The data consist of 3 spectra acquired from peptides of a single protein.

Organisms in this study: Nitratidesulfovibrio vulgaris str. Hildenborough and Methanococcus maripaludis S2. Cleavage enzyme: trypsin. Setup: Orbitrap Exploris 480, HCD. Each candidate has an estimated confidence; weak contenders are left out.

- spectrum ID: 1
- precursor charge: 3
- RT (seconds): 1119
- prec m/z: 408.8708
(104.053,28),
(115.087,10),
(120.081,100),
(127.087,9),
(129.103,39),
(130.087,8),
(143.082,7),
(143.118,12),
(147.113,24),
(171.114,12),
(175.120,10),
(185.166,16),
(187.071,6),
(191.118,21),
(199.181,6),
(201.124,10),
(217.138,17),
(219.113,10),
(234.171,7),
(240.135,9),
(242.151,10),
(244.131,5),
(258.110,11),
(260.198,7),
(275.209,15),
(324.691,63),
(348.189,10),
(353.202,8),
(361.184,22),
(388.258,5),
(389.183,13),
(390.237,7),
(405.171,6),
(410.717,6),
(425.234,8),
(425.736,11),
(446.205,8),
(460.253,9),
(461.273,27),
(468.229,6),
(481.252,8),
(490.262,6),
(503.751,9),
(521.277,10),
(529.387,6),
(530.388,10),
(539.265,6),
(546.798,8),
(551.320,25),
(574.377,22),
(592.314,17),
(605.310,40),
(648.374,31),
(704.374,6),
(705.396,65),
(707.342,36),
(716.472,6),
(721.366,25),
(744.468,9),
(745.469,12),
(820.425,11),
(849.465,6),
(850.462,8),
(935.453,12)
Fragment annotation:
147.113	y(1) +K
275.209	y(2) +K
390.237	y(3) +D
521.277	y(4) +M
592.314	y(5) +A
707.342	y(6) +D
820.425	y(7) +I
410.717	y(7)(2+)
935.453	y(8) +D
468.229	y(8)(2+)
503.751	y(9)(2+) +A
539.265	y(10)(2+) +A
219.113	b(2) +FA
129.103	y(1)-H2O
130.087	y(1)-NH3
191.118	a(2)
258.110	internal-AAD
446.205	internal-AMDK
104.053	imm M
120.081	imm F
Suggested sequence: FAADIDAMDKK, high
Apparently also in the isolation window: LGPYQIK (2+), giving b(2) 171.114, y(2) 260.198, y(3) 388.258, y(4) 551.320, y(5) 648.374, y(6) 705.396

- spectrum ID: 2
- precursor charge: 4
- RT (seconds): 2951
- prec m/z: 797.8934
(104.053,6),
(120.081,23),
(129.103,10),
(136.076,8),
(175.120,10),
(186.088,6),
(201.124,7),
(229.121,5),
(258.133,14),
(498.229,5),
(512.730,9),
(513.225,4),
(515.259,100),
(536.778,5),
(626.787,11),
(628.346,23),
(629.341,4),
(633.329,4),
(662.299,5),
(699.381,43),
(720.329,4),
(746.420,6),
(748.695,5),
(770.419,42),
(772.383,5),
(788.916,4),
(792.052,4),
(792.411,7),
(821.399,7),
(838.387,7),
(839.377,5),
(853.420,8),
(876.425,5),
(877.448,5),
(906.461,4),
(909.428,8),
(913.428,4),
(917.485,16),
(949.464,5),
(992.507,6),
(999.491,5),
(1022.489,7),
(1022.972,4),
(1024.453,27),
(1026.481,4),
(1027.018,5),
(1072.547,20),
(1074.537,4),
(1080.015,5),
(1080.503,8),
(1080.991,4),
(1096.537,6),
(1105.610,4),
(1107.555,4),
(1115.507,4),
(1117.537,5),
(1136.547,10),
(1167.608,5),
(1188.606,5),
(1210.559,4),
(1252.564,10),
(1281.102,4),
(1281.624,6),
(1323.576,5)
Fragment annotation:
175.120	y(1) +R
515.259	y(4) +PQD
258.133	y(4)(2+)
628.346	y(5) +L
699.381	y(6) +A
770.419	y(7) +A
917.485	y(8) +F
186.088	b(2) +AN
838.387	b(7)
909.428	b(8) +A
1024.453	b(9) +D
512.730	b(9)(2+)
1252.564	b(11) +ID
626.787	b(11)(2+)
662.299	b(12)(2+) +A
913.428	b(16)(2+)
1022.489	b(18)(2+) +FA
720.329	b(19)(3+) +D
1136.547	b(20)(2+) +L
498.229	y(4)-NH3
201.124	internal-DI-CO
229.121	internal-DI
104.053	imm M
120.081	imm F
136.076	imm Y
Suggested sequence: ANYDRFAADIDAMDKKFADLFAALPQDR, high

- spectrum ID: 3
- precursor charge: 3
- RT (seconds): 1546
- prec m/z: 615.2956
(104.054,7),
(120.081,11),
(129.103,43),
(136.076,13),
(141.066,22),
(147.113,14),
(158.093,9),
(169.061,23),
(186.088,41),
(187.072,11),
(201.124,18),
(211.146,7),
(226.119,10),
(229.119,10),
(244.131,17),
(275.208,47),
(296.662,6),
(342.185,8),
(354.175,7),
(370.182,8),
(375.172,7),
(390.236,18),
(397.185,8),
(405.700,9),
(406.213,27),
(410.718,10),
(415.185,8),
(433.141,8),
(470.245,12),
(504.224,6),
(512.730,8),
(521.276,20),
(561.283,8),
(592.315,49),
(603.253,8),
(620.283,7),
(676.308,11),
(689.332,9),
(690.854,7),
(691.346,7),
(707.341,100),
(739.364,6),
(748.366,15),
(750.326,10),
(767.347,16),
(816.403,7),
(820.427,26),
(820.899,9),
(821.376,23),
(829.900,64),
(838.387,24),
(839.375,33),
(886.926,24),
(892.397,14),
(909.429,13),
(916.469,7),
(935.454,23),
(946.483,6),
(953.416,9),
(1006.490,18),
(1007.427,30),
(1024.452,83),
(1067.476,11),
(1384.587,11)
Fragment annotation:
147.113	y(1) +K
275.208	y(2) +K
390.236	y(3) +D
521.276	y(4) +M
592.315	y(5) +A
296.662	y(5)(2+)
707.341	y(6) +D
354.175	y(6)(2+)
820.427	y(7) +I
410.718	y(7)(2+)
935.454	y(8) +D
1006.490	y(9) +A
690.854	y(12)(2+) +RFA
748.366	y(13)(2+) +D
829.900	y(14)(2+) +Y
886.926	y(15)(2+) +N
186.088	b(2) +AN
620.283	b(5) +YDR
767.347	b(6) +F
838.387	b(7) +A
909.429	b(8) +A
1024.452	b(9) +D
512.730	b(9)(2+)
129.103	y(1)-H2O
689.332	y(6)-H2O
739.364	y(13)-H2O(2+)
820.899	y(14)-H2O(2+)
169.061	b(2)-NH3
603.253	b(5)-NH3
750.326	b(6)-NH3
375.172	b(6)-H2O(2+)
892.397	b(8)-NH3
1007.427	b(9)-NH3
158.093	a(2)
187.072	internal-AD
201.124	internal-DI-CO
229.119	internal-DI
244.131	internal-DK
415.185	internal-ADID
433.141	internal-DAMD
104.054	imm M
120.081	imm F
136.076	imm Y
Suggested sequence: ANYDRFAADIDAMDKK, high

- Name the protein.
  Cation ABC transporter, periplasmc-binding protein (DVU_1343, Q72CE0, Nitratidesulfovibrio vulgaris).

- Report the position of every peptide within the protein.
  ANYDRFAADIDAMDKK (208-223), ANYDRFAADIDAMDKKFADLFAALPQDR (208-235), FAADIDAMDKK (213-223).

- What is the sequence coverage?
  They account for 28 of the protein's 335 residues (8%).